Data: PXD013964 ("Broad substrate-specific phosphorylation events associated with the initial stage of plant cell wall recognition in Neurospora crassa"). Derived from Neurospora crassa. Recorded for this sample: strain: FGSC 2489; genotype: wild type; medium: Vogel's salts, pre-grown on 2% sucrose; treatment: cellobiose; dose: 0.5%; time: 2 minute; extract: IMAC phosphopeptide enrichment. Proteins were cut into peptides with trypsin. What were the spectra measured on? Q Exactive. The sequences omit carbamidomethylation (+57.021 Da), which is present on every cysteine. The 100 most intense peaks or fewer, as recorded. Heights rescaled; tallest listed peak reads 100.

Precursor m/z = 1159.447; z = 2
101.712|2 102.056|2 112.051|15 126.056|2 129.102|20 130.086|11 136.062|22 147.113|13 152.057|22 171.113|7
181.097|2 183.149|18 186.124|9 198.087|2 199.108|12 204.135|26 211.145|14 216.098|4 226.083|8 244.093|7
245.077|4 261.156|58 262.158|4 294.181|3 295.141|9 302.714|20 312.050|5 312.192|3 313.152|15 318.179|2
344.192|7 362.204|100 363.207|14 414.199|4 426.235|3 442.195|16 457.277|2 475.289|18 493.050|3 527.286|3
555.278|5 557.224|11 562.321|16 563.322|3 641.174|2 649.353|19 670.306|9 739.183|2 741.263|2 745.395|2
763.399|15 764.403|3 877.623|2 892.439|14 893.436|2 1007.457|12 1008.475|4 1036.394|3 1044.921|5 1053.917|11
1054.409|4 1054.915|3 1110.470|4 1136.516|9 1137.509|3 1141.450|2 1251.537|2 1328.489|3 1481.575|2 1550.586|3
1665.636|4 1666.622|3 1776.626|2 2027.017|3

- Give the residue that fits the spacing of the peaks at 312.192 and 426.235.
  Measured gap 114.043 versus residue mass 114.043: a match to asparagine (N).

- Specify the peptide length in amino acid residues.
  Residue count: 21.

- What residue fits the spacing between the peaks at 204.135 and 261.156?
  The distance between the peaks is 57.021, which fits the residue mass of glycine (G), 57.021.

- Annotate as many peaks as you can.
  y1 +K 147.113 | y2 +G 204.135 | y3 +G 261.156 | y4 +T 362.204 | y5 +I 475.289 | y6 +S 562.321 | y7 +S 649.353 | y8 +N 763.399 | y9 +E 892.439 | y10 +D 1007.457 | y11 +E 1136.516 | y12 +D 1251.537 | b2 +IP 211.145 | b3 +T 312.192 | b4 +N 426.235 | b5 +E 555.278 | b6 +D 670.306 | y1-H2O 129.102 | y1-NH3 130.086 | y2-H2O 186.124 | y4-H2O 344.192 | y5-H2O 457.277 | y16-H3PO4 1665.636 | y20-H3PO4(2+) 1053.917 | b3-H2O 294.181 | b12-H3PO4 1328.489 | a2 183.149 | a5 527.286 | internal PT-CO 171.113 | internal PT-H2O 181.097 | internal TN-H2O 198.087 | internal PT 199.108 | internal TN 216.098 | internal NE-H2O 226.083 | internal NE 244.093 | internal ED 245.077 | internal PTN-H2O 295.141 | internal PTN 313.152 | internal PTNE 442.195 | internal PTNED 557.224 | immonium E 102.056 | y3 13C 262.158 | y4 13C 363.207 | y6 13C 563.322 | y8 13C 764.403 | y9 13C 893.436

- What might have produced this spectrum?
  - IPTNEDS[Phospho]DDDEDENSSITGGK [confident, 99%]

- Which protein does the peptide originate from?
  WD repeat-containing protein jip5 (jip5, Q7S4F7), residues 40 to 60.

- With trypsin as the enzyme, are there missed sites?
  Zero missed sites.

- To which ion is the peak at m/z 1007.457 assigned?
  The peak at m/z 1007.457 comes from y10, that is, the last 10 residues (DENSSITGGK), charge 1+.